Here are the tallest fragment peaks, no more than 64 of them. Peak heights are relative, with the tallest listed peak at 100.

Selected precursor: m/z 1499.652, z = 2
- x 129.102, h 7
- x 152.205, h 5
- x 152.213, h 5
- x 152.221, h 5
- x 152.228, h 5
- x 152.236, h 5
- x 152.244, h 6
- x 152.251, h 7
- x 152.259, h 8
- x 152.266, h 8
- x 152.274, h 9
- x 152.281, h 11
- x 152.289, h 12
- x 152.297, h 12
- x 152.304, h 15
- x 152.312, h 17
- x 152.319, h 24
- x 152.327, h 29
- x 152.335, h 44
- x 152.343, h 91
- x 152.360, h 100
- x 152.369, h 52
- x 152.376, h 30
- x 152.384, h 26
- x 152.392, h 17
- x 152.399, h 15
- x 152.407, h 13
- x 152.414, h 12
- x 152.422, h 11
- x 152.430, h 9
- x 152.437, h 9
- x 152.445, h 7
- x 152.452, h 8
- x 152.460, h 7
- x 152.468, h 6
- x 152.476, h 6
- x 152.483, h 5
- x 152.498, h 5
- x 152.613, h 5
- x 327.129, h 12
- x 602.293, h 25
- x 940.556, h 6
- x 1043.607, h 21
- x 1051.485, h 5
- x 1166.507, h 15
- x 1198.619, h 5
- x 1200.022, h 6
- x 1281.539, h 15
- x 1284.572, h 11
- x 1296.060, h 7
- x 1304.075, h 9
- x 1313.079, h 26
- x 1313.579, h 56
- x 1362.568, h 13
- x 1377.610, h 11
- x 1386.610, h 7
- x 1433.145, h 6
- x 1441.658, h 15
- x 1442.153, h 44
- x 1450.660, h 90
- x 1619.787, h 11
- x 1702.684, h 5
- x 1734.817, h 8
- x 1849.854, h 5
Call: not identified
Neutral mass: 2997.289 Da

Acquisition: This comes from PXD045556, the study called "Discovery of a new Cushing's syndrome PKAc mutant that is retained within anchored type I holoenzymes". Species in the dataset: Escherichia coli and Homo sapiens. The sample: material: purified recombinant PKA catalytic subunit; genotype: PKAc W196G; method: nano-LC C18, Orbitrap Fusion, HCD DDA.